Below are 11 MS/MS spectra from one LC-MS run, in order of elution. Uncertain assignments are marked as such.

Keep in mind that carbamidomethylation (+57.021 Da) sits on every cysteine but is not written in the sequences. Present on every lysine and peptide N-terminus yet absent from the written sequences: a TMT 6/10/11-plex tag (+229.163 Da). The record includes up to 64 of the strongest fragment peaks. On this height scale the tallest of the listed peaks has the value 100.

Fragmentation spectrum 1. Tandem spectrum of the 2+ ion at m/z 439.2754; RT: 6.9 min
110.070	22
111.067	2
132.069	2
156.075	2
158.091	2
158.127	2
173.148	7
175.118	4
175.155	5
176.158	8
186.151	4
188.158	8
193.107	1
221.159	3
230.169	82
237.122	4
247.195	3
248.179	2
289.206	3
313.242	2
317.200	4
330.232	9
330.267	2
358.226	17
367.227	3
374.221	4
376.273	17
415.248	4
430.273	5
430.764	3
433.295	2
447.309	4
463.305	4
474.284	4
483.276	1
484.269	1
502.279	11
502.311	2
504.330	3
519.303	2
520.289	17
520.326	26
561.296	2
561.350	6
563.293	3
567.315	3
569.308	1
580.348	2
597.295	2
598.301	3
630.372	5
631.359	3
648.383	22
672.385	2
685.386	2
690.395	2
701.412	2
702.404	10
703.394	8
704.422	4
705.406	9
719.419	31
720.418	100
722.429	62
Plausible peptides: unknown

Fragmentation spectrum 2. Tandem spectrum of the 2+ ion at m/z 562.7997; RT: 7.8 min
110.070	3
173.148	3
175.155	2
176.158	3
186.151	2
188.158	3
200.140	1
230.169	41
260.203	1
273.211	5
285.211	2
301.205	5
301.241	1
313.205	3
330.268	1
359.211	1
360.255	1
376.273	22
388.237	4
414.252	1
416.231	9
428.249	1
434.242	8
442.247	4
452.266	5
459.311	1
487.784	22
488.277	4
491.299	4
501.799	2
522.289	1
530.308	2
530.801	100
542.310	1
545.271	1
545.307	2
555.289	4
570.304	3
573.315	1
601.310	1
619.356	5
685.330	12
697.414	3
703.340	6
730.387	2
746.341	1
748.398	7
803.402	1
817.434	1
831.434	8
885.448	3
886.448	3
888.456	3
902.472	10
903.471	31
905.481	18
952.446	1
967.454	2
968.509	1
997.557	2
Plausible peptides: unknown

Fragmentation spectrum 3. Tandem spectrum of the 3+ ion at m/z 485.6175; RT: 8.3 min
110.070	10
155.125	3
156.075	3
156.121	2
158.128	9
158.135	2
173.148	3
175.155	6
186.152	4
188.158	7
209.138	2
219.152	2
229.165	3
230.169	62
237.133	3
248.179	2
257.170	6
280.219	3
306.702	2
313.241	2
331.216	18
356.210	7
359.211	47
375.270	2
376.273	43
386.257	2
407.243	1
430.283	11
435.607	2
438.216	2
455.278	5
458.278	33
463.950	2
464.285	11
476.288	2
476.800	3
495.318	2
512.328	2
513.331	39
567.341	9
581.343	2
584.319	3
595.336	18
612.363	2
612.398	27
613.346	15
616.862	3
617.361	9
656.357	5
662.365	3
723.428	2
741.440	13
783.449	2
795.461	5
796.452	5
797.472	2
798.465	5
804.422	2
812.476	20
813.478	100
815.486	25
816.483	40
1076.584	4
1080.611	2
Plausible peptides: unidentified

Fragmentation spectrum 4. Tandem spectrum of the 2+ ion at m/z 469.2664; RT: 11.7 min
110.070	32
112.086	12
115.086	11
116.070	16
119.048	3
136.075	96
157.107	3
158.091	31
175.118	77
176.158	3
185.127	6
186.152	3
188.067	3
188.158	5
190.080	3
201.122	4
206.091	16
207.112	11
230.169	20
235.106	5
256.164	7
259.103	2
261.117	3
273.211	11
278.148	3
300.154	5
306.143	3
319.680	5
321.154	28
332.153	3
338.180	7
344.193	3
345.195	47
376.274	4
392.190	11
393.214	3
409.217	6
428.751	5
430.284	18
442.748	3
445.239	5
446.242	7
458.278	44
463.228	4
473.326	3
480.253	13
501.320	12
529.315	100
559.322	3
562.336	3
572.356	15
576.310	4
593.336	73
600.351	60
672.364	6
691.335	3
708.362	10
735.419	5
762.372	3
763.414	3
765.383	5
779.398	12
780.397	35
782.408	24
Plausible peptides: unidentified

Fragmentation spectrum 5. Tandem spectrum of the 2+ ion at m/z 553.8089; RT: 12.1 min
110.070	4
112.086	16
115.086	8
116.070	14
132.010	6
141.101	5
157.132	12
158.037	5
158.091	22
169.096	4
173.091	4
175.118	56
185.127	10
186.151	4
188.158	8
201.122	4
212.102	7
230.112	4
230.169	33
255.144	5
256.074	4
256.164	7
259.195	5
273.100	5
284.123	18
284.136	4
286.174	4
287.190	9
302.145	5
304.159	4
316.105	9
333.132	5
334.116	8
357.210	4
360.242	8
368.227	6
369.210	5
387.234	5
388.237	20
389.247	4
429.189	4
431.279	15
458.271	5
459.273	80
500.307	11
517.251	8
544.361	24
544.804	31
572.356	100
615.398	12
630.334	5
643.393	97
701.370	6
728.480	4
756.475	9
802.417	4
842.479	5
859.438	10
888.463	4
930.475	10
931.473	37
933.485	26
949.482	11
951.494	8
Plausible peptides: none found

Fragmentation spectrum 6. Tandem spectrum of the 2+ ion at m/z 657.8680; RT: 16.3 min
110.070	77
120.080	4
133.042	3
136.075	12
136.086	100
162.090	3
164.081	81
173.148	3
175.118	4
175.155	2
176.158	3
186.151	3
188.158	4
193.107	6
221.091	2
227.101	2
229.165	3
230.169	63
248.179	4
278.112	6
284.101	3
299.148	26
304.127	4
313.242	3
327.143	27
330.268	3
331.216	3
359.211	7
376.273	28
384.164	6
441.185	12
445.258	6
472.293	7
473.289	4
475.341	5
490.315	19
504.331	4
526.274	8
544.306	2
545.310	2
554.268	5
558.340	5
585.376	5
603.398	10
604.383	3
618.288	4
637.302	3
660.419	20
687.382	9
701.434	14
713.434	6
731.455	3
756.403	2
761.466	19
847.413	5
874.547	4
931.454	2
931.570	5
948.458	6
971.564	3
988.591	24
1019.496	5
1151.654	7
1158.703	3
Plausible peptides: not identified

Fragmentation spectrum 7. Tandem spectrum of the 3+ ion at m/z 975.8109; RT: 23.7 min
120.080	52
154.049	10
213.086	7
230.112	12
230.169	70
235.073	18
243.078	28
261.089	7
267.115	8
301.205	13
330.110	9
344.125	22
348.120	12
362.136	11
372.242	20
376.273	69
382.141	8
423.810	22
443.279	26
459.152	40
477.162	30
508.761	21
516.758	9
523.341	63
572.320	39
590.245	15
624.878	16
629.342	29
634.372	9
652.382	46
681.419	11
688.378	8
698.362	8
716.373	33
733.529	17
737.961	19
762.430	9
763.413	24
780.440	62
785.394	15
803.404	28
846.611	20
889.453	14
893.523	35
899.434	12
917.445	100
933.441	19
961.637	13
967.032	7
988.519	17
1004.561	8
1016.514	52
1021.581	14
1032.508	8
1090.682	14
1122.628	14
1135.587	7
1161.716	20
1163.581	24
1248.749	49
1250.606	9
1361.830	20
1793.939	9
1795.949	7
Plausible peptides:
1) AEGTASSNVFSM[Oxidation]FDQSQIQEFK [0.90]
Interpreted peaks:
120.080	52	imm F
154.049	10	none
213.086	7	none
230.112	12	internal GTA
230.169	70	intact tag
235.073	18	none
243.078	28	none
261.089	7	none
267.115	8	none
301.205	13	b1
330.110	9	none
344.125	22	none
348.120	12	none
362.136	11	none
372.242	20	none
376.273	69	y1
382.141	8	internal FSM[Oxidation]
423.810	22	none
443.279	26	none
459.152	40	none
477.162	30	none
508.761	21	none
516.758	9	none
523.341	63	y2
572.320	39	none
590.245	15	none
624.878	16	none
629.342	29	none
634.372	9	y3-H2O
652.382	46	y3
681.419	11	none
688.378	8	none
698.362	8	none
716.373	33	none
733.529	17	none
737.961	19	none
762.430	9	y4-H2O
763.413	24	y4-NH3
780.440	62	y4
785.394	15	none
803.404	28	none
846.611	20	none
889.453	14	none
893.523	35	y5
899.434	12	none
917.445	100	none
933.441	19	none
961.637	13	none
967.032	7	none
988.519	17	none
1004.561	8	y6-NH3
1016.514	52	none
1021.581	14	y6
1032.508	8	none
1090.682	14	none
1122.628	14	none
1135.587	7	none
1161.716	20	none
1163.581	24	none
1248.749	49	none
1250.606	9	none
1361.830	20	none
1793.939	9	none
1795.949	7	none

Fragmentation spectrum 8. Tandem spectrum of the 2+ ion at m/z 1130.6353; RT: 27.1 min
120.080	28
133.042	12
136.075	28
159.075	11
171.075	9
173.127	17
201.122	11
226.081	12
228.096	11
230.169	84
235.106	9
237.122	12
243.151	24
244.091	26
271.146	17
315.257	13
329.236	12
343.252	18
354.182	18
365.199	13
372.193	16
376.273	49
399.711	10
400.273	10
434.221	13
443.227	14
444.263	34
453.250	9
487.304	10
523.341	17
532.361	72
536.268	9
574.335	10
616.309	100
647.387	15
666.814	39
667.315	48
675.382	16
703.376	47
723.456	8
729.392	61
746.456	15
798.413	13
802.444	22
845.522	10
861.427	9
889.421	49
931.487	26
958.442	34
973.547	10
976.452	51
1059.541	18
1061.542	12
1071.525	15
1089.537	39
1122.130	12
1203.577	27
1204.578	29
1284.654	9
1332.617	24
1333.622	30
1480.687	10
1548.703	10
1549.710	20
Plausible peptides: no confident match

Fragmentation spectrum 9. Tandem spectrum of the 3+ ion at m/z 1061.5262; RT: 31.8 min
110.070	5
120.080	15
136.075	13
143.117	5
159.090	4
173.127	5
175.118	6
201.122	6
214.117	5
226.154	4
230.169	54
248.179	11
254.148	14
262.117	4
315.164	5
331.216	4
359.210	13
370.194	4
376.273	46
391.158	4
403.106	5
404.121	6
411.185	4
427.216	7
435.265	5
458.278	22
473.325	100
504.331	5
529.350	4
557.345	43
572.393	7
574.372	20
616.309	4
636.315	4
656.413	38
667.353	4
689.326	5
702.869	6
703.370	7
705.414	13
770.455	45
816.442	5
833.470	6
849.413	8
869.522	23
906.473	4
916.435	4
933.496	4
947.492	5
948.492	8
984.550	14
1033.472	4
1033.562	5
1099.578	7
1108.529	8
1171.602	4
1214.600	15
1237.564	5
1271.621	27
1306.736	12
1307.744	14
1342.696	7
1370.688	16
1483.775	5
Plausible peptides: unidentified

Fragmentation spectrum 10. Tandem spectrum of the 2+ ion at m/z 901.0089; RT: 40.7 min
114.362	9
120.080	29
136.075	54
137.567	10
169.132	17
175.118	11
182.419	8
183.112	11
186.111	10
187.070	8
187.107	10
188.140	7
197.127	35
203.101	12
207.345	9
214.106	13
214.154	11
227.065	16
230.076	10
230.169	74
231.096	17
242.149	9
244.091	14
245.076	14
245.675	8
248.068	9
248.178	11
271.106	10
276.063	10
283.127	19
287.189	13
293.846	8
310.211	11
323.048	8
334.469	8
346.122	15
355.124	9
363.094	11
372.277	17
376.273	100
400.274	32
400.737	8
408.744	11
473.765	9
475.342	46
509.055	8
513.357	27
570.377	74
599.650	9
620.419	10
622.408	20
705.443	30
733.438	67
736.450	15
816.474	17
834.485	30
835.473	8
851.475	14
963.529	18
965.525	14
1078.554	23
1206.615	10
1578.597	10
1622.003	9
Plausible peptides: none found

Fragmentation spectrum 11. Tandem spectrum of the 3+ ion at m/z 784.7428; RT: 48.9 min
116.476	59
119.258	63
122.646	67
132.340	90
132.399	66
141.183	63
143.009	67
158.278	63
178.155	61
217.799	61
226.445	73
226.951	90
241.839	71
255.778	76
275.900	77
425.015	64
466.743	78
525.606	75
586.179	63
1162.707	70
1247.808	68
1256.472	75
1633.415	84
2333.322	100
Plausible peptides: unidentified

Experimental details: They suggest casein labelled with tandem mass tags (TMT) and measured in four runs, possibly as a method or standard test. Cleaved with trypsin. The fragmentation method was HCD.